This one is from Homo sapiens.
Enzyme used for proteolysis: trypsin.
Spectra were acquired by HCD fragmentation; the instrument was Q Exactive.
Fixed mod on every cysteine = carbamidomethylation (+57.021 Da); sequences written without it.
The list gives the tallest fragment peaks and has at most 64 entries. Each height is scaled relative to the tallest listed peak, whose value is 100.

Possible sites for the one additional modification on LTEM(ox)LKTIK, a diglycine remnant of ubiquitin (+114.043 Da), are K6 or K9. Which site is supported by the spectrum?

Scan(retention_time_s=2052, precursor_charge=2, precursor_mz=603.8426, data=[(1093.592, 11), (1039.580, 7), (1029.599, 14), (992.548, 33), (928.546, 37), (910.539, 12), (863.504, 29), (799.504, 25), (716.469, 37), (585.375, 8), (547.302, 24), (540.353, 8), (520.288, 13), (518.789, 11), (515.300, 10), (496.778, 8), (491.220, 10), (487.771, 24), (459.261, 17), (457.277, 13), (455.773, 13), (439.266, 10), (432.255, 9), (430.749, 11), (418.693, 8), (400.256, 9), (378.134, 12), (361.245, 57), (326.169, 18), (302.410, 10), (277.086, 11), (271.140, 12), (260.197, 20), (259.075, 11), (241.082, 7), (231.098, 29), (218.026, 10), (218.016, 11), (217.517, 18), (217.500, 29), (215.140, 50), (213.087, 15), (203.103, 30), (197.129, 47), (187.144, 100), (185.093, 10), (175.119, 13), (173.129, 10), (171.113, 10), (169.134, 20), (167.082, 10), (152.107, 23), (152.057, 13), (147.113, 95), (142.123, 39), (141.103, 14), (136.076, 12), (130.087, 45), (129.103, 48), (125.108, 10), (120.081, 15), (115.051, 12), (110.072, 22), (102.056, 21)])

It is K6, and not K9, that fits y1 at 147.113, y2 at 260.197 and y3 at 361.245. Site: K6. Peptide: LTEM(ox)LK(gg)TIK.

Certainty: 0.99
Fragment annotation:
102.056 → Imm-E
129.103 → y1-H2O
130.087 → y1-NH3
147.113 → y1
187.144 → a2
197.129 → b2-H2O
203.103 → TE-CO internal
213.087 → TE-H2O internal
215.140 → b2
231.098 → TE internal
259.075 → EM(ox)-H2O internal
260.197 → y2
277.086 → EM(ox) internal
326.169 → b3-H2O
361.245 → y3
378.134 → TEM(ox) internal
400.256 → y6-CH4SO^2
432.255 → y6^2
439.266 → LK(gg)T-H2O internal
457.277 → LK(gg)T internal
487.771 → y7-H2O^2
491.220 → b4
496.778 → y7^2
515.300 → y8-CH4SO^2
547.302 → y8^2
585.375 → y4-H2O
716.469 → y5
799.504 → y6-CH4SO
863.504 → y6
928.546 → y7-CH4SO
992.548 → y7
1029.599 → y8-CH4SO
1093.592 → y8